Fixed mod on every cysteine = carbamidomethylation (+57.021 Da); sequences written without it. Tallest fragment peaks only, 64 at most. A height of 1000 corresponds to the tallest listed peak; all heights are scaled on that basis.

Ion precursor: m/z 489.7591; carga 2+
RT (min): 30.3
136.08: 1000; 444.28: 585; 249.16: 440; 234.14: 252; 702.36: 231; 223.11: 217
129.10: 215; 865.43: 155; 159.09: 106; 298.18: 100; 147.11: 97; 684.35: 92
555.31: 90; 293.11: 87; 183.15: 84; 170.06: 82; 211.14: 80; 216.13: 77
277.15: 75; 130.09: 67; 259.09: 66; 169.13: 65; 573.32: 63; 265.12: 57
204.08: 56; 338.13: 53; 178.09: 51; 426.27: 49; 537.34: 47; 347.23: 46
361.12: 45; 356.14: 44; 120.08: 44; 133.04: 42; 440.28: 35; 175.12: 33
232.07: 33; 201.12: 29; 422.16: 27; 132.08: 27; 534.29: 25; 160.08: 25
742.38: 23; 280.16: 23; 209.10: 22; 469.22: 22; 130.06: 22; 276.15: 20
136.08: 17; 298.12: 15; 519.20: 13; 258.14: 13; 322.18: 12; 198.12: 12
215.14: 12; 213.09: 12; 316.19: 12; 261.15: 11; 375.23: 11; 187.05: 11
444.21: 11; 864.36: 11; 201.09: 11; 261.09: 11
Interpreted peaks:
mz,ion
147.11,y(1)
234.14,y(2)
347.23,y(3)
444.28,y(4)
573.32,y(5)
702.36,y(6)
865.43,y(7)
277.15,b(2)
129.10,y(1)-18
130.09,y(1)-17
216.13,y(2)-18
426.27,y(4)-18
555.31,y(5)-18
684.35,y(6)-18
249.16,a(2)
183.15,int(PL-28)
201.12,int(LS)
211.14,int(PL)
259.09,int(EE)
265.12,int(YE-28)
280.16,int(PLS-18)
293.11,int(YE)
298.18,int(PLS)
338.13,int(EEP-18)
356.14,int(EEP)
422.16,int(YEE)
469.22,int(EEPL)
519.20,int(YEEP)
136.08,immonium Y
Proposed peptides: {"LYEEPLSK": "99%"}
PTMs: none; Theoretical neutral mass: 977.5070 Da; Error: -3.4 ppm; Share of listed intensity explained: 78%; Bond coverage: 7 of 7; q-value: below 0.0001; Source protein: Serine/threonine-protein kinase ATR (Atr, Q9JKK8); Observed mass: 977.504 Da; Order not fixed by the main ion series: none

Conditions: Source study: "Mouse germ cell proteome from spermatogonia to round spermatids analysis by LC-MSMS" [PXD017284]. Organism(s): Mus musculus. Experimental condition: material: male germ cells; time: round spermatids; fraction: fraction 1. The digestion used trypsin. Run on Q Exactive HF, fragmented with HCD.